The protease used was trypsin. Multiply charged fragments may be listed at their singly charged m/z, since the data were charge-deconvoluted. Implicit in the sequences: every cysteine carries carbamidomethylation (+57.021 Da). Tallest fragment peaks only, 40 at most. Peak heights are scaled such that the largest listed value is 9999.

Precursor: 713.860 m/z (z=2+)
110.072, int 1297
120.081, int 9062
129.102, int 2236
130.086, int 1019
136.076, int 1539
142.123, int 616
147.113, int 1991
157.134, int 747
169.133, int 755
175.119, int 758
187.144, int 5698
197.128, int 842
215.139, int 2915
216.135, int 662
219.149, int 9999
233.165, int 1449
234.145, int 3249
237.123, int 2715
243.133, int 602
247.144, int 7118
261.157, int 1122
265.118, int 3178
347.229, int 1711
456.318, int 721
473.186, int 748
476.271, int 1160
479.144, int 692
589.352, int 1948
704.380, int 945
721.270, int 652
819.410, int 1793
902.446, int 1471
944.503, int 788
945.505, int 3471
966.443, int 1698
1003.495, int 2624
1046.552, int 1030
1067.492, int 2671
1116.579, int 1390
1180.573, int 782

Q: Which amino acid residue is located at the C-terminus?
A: K, lysine.

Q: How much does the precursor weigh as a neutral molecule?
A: Using (m/z − 1.00728) × 2, the mass is 1425.705 Da.

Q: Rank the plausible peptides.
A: VFLTM(ox)DDLEISK (confidence 99%)

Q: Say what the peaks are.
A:
| m/z | ion |
|---|---|
| 120.081 | immonium F |
| 129.102 | y1-H2O |
| 130.086 | y1-NH3 |
| 147.113 | y1 |
| 187.144 | int(LT-CO) |
| 197.128 | int(LT-H2O) |
| 215.139 | int(LT) |
| 216.135 | y2-H2O |
| 219.149 | a2 |
| 233.165 | int(FL-CO) |
| 234.145 | y2 |
| 243.133 | int(LE) |
| 247.144 | b2 |
| 261.157 | int(FL) |
| 347.229 | y3 |
| 473.186 | int(DDLE) |
| 476.271 | y4 |
| 479.144 | int(TM(ox)DD) |
| 589.352 | y5 |
| 704.380 | y6 |
| 819.410 | y7 |
| 902.446 | y8-CH4SO |
| 966.443 | y8 |
| 1003.495 | y9-CH4SO |
| 1067.492 | y9 |
| 1116.579 | y10-CH4SO |
| 1180.573 | y10 |

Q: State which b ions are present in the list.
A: b2.